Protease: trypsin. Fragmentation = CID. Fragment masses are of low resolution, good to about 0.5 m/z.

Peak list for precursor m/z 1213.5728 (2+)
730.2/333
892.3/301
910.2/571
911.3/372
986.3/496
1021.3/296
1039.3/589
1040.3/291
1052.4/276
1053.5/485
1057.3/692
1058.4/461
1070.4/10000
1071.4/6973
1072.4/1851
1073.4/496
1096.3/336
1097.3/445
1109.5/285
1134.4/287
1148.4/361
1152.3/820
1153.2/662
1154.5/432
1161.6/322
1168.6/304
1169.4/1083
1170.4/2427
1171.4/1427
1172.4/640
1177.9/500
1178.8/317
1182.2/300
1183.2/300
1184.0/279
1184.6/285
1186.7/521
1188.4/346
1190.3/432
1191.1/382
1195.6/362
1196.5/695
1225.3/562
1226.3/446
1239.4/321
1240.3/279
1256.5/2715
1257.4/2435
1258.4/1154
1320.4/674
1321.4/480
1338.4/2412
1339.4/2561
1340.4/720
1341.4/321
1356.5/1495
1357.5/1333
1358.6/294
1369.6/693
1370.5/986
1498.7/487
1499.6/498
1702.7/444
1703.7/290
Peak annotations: [(730.2, "y7"), (910.2, "b9-H2O"), (1039.3, "b10-H2O"), (1052.4, "y10-H2O"), (1057.3, "b10"), (1058.4, "b10 M+1"), (1070.4, "y10"), (1071.4, "y10 M+1"), (1134.4, "y21++"), (1152.3, "b11-H2O"), (1153.2, "b11-H2O M+1"), (1169.4, "y11"), (1170.4, "b11"), (1171.4, "b11 M+1"), (1239.4, "b12-H2O"), (1240.3, "b12-H2O M+1"), (1256.5, "y12"), (1257.4, "b12"), (1258.4, "b12 M+1"), (1338.4, "b13-H2O"), (1339.4, "b13-NH3"), (1340.4, "b13-NH3 M+1"), (1356.5, "b13"), (1357.5, "b13 M+1"), (1369.6, "y13"), (1498.7, "y14"), (1499.6, "y14 M+1"), (1702.7, "y16"), (1703.7, "y16 M+1")]
Best candidate: TGYTGEDGFEISVPNENAVDLAK (confidence 0.90)
Chemical formula: C105H160N26O40; Calculated mass: 2425.1285 Da; Bonds covered: 8 of 22; Neutral mass: 2425.131 Da; Order not shown by the fragments: T1-G2, Y3-D7, G8-F9, P14-E16, N17-K23